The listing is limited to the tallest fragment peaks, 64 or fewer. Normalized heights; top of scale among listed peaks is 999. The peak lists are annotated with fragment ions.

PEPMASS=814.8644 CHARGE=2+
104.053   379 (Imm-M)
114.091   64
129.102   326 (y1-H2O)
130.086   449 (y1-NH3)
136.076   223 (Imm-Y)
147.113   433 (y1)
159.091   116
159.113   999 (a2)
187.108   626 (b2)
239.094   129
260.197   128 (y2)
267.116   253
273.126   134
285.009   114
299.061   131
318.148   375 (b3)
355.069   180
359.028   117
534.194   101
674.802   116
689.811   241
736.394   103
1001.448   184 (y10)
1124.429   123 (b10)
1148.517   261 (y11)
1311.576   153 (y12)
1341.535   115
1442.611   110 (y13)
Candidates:
* SVMYFTGNSDGSTIK plus a sodium ion in place of a proton (+21.982 Da), site not determined (probable)
Organism: Mus musculus; Precursor neutral mass: 1627.714 Da

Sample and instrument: The specimen is from Mus musculus. Experimental condition: strain: CD1; material: plasma; extract: heparin-bound fraction; health: normal pancreas. Proteolytic enzyme: trypsin. Source instrument: Q Exactive.